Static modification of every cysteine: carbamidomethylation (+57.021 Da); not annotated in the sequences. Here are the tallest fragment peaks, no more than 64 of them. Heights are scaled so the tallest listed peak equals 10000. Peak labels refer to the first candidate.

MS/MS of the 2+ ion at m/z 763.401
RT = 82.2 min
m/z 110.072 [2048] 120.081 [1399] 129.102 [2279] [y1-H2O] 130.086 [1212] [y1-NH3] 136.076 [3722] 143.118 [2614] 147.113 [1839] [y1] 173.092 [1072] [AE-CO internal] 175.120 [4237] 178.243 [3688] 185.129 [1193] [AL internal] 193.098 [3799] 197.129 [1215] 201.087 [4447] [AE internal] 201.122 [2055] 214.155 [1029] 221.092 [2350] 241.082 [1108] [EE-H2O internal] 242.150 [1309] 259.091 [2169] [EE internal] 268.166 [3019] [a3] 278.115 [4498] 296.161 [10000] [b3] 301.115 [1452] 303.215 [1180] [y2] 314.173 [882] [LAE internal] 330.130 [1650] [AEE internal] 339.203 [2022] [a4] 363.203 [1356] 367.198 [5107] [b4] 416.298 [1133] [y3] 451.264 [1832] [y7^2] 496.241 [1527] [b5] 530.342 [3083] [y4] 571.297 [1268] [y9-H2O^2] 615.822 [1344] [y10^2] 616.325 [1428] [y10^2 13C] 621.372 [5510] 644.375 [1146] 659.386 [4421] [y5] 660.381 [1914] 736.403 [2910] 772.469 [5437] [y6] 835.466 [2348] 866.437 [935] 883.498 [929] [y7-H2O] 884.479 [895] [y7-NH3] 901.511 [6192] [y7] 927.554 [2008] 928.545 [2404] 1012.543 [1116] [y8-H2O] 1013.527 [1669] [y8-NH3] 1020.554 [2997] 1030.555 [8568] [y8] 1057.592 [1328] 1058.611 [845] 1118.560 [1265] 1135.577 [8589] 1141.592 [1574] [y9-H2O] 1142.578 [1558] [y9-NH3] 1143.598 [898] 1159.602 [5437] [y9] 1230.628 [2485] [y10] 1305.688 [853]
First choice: [-17.0265]-QALAEEELENLRK (prob. 99%)
PTMs: cyclisation to pyroglutamate on the N-terminus
Formula: C65H108N18O24
Monoisotopic mass: 1524.7784 Da
Bonds covered: 10 of 12
Measured neutral mass: 1524.787 Da
Residues whose order the peaks leave open: Q1-L3

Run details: The sample material stems from Moorella thermoacetica ATCC 39073. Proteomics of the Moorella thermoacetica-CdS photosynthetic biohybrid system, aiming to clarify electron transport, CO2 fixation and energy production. Experimental condition: strain: ATCC 39073. Protein cleavage by trypsin. Instrument: Orbitrap Fusion Lumos (fragmentation by HCD).